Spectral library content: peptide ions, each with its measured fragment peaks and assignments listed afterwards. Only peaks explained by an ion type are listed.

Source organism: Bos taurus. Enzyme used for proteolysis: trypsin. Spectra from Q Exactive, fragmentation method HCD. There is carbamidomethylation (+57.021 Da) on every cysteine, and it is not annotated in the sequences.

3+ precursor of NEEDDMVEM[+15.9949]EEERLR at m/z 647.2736
175.119 29 y1
216.099 47 a2
226.082 28 b2-18
244.093 50 b2
554.259 32 y8^2+
603.790 56 y9^2+
637.315 23 y10-64^2+
669.309 38 y10^2+
726.820 37 y11^2+
784.342 100 y12^2+
816.866 55 y13-64^2+
839.861 25 y13-18^2+
848.864 91 y13^2+
Estimated confidence: 98%

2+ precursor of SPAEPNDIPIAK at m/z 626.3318
147.113 19 y1
157.097 24 a2
185.092 24 b2
218.150 11 y2
238.119 13 b3-18
256.130 38 b3
298.140 10 int(PAE)
357.176 15 a4
385.171 39 b4
428.286 58 y4
434.252 18 y8^2+
541.371 10 y5
582.819 10 y11^2+
867.494 100 y8
996.538 11 y9
1067.574 16 y10
Estimated confidence: 99%